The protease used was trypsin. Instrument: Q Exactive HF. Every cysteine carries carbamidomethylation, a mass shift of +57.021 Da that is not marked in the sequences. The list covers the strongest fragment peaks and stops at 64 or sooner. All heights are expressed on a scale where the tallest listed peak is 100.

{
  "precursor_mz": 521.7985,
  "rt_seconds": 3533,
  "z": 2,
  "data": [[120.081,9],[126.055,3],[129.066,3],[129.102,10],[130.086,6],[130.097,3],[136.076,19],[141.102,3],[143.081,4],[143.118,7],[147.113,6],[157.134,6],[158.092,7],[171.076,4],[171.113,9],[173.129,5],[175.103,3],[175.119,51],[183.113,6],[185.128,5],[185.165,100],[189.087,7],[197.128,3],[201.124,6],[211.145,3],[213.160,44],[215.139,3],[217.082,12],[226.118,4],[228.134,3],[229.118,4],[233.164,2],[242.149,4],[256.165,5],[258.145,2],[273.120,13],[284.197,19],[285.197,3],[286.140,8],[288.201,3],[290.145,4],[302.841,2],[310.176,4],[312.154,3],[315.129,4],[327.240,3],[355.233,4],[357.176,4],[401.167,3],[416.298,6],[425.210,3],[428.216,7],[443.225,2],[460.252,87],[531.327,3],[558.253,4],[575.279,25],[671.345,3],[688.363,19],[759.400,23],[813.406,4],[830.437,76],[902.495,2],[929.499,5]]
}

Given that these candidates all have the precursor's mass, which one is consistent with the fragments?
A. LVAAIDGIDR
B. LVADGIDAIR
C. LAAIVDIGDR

The answer is A, LVAAIDGIDR. For the b and y ions, the match counts are 11 for A, 7 for B and 7 for C.

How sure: secure, 99%
Peak assignments: {"AA internal": 143.081, "VA-CO internal": 143.118, "AI-CO internal": 157.134, "y1-NH3": 158.092, "VA internal": 171.113, "y1": 175.119, "AI internal": 185.128, "a2": 185.165, "ID-CO internal": 201.124, "b2": 213.160, "ID internal": 229.118, "VAA internal": 242.149, "AAI internal": 256.165, "y2-NH3": 273.120, "b3": 284.197, "IDG internal": 286.140, "y2": 290.145, "a4": 327.240, "b4": 355.233, "AIDG internal": 357.176, "DGID internal": 401.167, "y4-NH3": 443.225, "y4": 460.252, "y5-NH3": 558.253, "y5": 575.279, "y6": 688.363, "y7": 759.400, "y8-NH3": 813.406, "y8": 830.437, "y9": 929.499}